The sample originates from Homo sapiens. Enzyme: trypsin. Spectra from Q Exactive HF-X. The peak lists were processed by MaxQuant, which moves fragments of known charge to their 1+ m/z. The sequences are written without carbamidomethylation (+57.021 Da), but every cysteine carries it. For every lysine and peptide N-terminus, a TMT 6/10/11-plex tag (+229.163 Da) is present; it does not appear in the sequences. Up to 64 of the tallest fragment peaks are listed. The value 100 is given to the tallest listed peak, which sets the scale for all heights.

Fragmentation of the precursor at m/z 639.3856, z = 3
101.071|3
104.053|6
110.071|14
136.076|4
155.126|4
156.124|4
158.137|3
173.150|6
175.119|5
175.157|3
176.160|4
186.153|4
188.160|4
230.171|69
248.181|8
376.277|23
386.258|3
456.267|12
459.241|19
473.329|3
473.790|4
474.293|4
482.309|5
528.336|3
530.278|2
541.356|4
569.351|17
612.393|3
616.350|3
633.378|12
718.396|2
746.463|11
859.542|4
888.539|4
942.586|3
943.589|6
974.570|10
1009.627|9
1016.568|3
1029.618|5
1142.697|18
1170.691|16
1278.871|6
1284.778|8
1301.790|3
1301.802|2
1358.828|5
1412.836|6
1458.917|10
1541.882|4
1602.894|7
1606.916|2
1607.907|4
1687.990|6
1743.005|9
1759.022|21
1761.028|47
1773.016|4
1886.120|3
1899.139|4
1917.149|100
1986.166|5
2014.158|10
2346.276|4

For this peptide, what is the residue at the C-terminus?
Residue: lysine (K).

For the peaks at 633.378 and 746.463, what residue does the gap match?
With a residue mass of 113.084, leucine or isoleucine (L/I) matches the gap of 113.085.

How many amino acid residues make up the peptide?
The peptide has 12 residues.

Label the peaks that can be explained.
Imm-Q at 101.071, intact tag at 230.171, y1 at 376.277, b3 at 459.241, b4 at 530.278, y3-17 at 616.350, y3 at 633.378, y4 at 746.463, y6 at 942.586, b6 at 974.570, y7 at 1029.618, a8 at 1142.697, b8 at 1170.691

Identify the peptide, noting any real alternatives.
GGDAKSPVLQEK (near certain)

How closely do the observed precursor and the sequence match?
The calculated m/z equals 639.3855; accordingly, the error equals +0.1 ppm.

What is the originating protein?
Zinc finger protein 316 (ZNF316, A6NFI3), residues 107 to 118.

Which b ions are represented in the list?
b3, b4, b6 and b8.

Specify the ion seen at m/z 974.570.
m/z 974.570 is due to b6, that is, the first 6 residues (GGDAKS), charge 1+.